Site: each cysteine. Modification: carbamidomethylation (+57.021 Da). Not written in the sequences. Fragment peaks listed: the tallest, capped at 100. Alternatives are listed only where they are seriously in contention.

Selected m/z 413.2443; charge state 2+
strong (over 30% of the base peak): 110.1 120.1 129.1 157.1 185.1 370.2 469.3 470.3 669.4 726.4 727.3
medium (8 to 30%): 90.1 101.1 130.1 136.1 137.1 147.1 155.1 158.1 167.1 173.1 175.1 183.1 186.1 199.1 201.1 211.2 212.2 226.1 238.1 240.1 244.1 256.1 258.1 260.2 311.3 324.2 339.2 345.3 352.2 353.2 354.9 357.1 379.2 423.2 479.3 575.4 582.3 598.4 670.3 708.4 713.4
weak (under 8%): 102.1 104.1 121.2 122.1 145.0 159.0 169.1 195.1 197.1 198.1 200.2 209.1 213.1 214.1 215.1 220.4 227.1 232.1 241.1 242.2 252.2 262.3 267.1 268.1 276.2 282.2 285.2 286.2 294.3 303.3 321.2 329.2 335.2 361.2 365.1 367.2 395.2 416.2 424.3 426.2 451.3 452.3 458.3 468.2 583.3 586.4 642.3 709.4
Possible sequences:
1. VGSLVNAR[+10.0083] - 99%
Elemental formula: C28[13C]6H62N8[15N]4O11; Calculated monoisotopic mass: 824.4744 Da; Mass error: -0.4 ppm; Protein match: RAD50-interacting protein 1 (RINT1, Q6NUQ1); Protein's organism: Homo sapiens; Neutral mass: 824.474 Da; Residues the ladder does not order: none
Annotated peaks:
185.1 → y1
256.1 → y2
370.2 → y3
469.3 → y4
582.3 → y5
669.4 → y6
726.4 → y7
157.1 → b2
244.1 → b3
357.1 → b4
167.1 → y1-H2O
238.1 → y2-H2O
352.2 → y3-H2O
452.3 → y4-NH3
708.4 → y7-H2O
226.1 → b3-H2O
339.2 → b4-H2O
129.1 → a2
329.2 → a4
583.3 → y5 iso1
670.3 → y6 iso1
727.3 → y7 iso1

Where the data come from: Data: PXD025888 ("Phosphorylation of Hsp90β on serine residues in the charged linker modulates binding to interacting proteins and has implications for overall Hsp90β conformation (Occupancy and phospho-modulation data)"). Sample origin: Homo sapiens. The instrument used was Orbitrap Fusion. Expect fragment mass errors of up to 0.5 m/z.